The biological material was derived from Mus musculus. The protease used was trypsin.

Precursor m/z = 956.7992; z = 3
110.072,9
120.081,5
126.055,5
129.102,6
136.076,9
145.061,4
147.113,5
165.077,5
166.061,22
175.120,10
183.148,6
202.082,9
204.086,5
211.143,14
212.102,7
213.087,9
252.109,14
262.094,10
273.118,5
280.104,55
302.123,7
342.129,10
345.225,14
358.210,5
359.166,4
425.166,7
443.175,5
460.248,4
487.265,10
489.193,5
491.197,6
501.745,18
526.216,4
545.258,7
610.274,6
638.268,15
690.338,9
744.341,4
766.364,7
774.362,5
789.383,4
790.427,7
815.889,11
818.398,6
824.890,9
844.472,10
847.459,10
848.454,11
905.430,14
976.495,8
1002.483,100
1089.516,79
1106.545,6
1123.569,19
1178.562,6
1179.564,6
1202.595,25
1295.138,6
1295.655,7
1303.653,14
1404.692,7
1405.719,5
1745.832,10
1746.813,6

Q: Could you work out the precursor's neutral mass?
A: M = (m/z − 1.00728) × 3 = 2867.376 Da.

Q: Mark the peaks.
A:
175.120,y1 +R
345.225,y3 +VA
460.248,y4 +D
690.338,y6 +TE
818.398,y7 +Q
905.430,y8 +S
1002.483,y9 +P
501.745,y9++
1089.516,y10 +S
545.258,y10++
1202.595,y11 +L
1303.653,y12 +T
1404.692,y13 +T
824.890,y15++ +DE
1745.832,y16 +P
1295.138,y23++
166.061,b1 +[+27.9949]-H
280.104,b2 +N
491.197,b4 +PN
638.268,b5 +F
766.364,b6 +K
976.495,b8 +PL
1123.569,b9 +F
815.889,y15-H2O++
262.094,b2-H2O
1106.545,b9-NH3
774.362,b13-H2O++
252.109,a2
610.274,a5
183.148,int PL-CO
211.143,int PL
212.102,int NP
213.087,int PD
342.129,int PDE
358.210,int PLF
443.175,int PDET
487.265,int PNFK
489.193,int FPDE
110.072,imm. H
120.081,imm. F

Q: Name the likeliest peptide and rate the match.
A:
#1 [+27.9949]-HNPNFKPLFPDETTLSPSQTEDVAR	highly likely, 90%

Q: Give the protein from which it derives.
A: Sushi domain-containing protein 2 (Susd2, Q9DBX3), residues 654 to 678.